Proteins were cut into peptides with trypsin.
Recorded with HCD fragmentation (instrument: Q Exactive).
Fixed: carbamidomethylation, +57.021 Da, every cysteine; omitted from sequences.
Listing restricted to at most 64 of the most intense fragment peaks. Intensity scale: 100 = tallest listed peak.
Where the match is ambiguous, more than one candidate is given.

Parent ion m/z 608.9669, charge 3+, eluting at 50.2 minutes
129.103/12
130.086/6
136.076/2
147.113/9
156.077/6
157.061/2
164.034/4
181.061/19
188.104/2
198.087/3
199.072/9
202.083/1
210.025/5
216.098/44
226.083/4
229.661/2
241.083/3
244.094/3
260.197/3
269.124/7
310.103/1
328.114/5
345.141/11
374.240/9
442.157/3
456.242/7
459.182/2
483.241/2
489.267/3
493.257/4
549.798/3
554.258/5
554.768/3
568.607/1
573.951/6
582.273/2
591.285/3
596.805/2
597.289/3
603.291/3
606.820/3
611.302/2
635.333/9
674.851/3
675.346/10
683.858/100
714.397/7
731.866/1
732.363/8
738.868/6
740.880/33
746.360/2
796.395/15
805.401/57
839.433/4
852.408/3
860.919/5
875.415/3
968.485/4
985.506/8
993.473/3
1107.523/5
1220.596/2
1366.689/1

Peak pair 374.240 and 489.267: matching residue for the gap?
It works out to 115.027, which fits aspartate (D) (residue mass 115.027).

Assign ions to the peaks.
683.86: y12++; 805.40: y14++; 216.10: b2; 740.88: y13++; 796.40: y14-H2O++; 129.10: y1-H2O; 345.14: b3; 675.35: y12-NH3++; 635.33: y11++; 374.24: y3; 147.11: y1; 199.07: b2-NH3; 985.51: y8; 269.12: internal NPG; 130.09: y1-NH3; 328.11: b3-NH3; 860.92: y15-NH3++; 493.26: y8++; 968.49: y8-NH3; 226.08: internal EN-H2O; 260.20: y2; 198.09: b2-H2O; 603.29: p-NH3+++; 244.09: internal EN; 606.82: y10++; 674.85: y12-H2O++; 549.80: y9++; 442.16: b4-NH3; 489.27: y4; 188.10: a2; 459.18: b4

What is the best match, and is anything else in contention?
SQENPGNLPRNEDNLK [high, 99%]

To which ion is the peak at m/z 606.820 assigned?
m/z 606.820 is due to y10++, that is, the last 10 residues (NLPRNEDNLK), charge 2+.

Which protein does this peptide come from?
Protein FAM234A (Fam234a, Q8C0Z1), residues 21 to 36.

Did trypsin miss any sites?
missed=1; after R10.

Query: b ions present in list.
b2, b3 and b4.